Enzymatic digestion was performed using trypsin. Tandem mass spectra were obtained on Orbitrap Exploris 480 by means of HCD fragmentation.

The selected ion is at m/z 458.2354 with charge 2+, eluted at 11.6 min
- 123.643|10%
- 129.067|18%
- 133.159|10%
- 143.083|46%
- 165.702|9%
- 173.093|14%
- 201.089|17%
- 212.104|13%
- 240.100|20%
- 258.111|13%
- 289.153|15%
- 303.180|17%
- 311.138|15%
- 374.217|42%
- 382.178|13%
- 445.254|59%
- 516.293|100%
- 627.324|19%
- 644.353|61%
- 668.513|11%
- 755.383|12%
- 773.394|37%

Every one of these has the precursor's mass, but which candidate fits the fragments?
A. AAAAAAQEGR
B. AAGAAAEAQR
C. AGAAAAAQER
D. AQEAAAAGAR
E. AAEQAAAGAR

The answer is E, AAEQAAAGAR. The b and y ions that match come to 2 for A, 4 for B, 1 for C, 4 for D and 7 for E.

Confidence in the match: very high
What each peak is: int AG (129.07), b2 (143.08), int AE-CO (173.09), int AE (201.09), int EQ-H2O (240.10), int EQ (258.11), y3 (303.18), y4 (374.22), b4-H2O (382.18), y5 (445.25), y6 (516.29), y7-NH3 (627.32), y7 (644.35), y8-H2O (755.38), y8 (773.39)